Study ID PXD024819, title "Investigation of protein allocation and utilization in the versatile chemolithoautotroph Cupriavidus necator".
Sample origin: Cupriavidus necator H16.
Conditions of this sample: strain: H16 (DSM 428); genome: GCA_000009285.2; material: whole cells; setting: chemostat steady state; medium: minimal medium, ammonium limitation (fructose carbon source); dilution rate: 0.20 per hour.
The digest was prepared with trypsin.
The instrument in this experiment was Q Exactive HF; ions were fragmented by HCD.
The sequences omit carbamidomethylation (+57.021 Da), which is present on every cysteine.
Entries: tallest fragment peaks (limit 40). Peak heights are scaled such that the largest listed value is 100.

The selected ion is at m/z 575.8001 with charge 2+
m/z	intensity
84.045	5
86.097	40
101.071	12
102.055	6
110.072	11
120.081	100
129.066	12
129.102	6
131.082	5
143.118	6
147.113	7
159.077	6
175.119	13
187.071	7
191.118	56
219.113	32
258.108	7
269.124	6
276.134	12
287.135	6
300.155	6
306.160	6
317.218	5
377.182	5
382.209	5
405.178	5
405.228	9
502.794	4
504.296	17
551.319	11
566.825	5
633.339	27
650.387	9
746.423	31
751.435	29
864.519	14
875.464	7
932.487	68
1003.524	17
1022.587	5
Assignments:
m/z 120.08: immonium F
m/z 932.49: y_8
m/z 191.12: a_2
m/z 86.10: immonium L/I
m/z 219.11: b_2
m/z 746.42: y_6
m/z 633.34: y_5
m/z 1003.52: y_9
m/z 504.30: y_4
m/z 175.12: y_1
m/z 276.13: b_3
m/z 405.23: y_3
m/z 875.46: y_7
m/z 187.07: int(GE)
m/z 258.11: int(AGE)
m/z 300.16: int(GEL)
m/z 102.06: immonium E
m/z 159.08: int(GE-CO)
m/z 306.16: y_2
m/z 405.18: b_4
m/z 377.18: a_4
m/z 84.05: immonium E-H2O
Putative peptide: FAGELEVVMR - very strong
Monoisotopic mass: 1149.5852 Da; Error: +0.4 ppm; Neutral mass: 1149.586 Da; Stretches of unproven order: none
Probable second peptide in the scan: GAGTLTVSFGIK (2+, m/z 575.83): b_2 129.07, y_1 147.11, b_4 287.14, y_3 317.22, y_5 551.32, y_6 650.39, y_7 751.44, y_8 864.52, y_10 1022.59